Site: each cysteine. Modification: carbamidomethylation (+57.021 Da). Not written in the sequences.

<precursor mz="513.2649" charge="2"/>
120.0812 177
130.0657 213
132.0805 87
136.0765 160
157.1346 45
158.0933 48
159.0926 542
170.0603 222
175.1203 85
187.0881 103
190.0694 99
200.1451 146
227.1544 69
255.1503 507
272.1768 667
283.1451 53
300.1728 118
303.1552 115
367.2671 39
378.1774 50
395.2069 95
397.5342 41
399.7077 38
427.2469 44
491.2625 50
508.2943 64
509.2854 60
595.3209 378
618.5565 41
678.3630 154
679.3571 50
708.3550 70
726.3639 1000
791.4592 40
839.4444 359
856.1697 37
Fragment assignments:
175.1203 → y1
395.2069 → y3
508.2943 → y4
595.3209 → y5
726.3639 → y6
839.4444 → y7
300.1728 → b2
158.0933 → y1-NH3
378.1774 → y3-NH3
491.2625 → y4-NH3
708.3550 → y6-H2O
272.1768 → a2
136.0765 → Imm-Y
159.0926 → Imm-W
First choice: WLMSLGYR (prob. 99%)
Explained intensity: 61% | Bonds covered: 6 of 7 | Protein: (thale cress) hypothetical protein (AXX17_At1g03340, A0A178WEF3) | Residues: 232-239 | Precursor neutral mass: 1024.515 Da | Residues whose order the peaks leave open: G6-Y7

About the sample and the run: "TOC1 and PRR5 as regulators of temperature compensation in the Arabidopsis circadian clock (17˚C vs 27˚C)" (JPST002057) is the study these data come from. Source organism: Arabidopsis thaliana. Proteins were subjected to digestion with trypsin. Acquired on Orbitrap Exploris 480 with HCD.